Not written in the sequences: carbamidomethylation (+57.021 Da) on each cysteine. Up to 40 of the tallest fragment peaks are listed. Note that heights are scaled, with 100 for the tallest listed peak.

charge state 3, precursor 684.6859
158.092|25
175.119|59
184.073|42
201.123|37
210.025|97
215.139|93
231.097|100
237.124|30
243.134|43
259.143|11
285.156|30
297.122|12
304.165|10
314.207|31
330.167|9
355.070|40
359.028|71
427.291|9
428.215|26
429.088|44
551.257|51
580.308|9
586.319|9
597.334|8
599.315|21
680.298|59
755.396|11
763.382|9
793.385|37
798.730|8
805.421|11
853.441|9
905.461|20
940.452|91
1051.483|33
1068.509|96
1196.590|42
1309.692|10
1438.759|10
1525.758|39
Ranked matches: {"IENAVSELKQFIENFDR": 0.50, "LENAVSELKQFIENFDR": 0.50}
Leucine and isoleucine cannot be told apart here.
Annotation for the leading candidate:
158.092|25 y1-NH3
175.119|59 y1
184.073|42 n/a
201.123|37 n/a
210.025|97 n/a
215.139|93 a2
231.097|100 n/a
237.124|30 n/a
243.134|43 b2
259.143|11 n/a
285.156|30 internal NAV
297.122|12 n/a
304.165|10 n/a
314.207|31 n/a
330.167|9 internal SEL
355.070|40 n/a
359.028|71 n/a
427.291|9 n/a
428.215|26 b4
429.088|44 n/a
551.257|51 y4
580.308|9 n/a
586.319|9 n/a
597.334|8 n/a
599.315|21 n/a
680.298|59 y5
755.396|11 n/a
763.382|9 y12(2+)
793.385|37 y6
798.730|8 n/a
805.421|11 n/a
853.441|9 n/a
905.461|20 y15(2+)
940.452|91 y7
1051.483|33 y8-NH3
1068.509|96 y8
1196.590|42 n/a
1309.692|10 y10
1438.759|10 n/a
1525.758|39 y12

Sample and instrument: The sample was taken from Salmo salar. Experimental condition: material: blood plasma. For digestion, trypsin was used. Measurements were performed with Q Exactive as the instrument.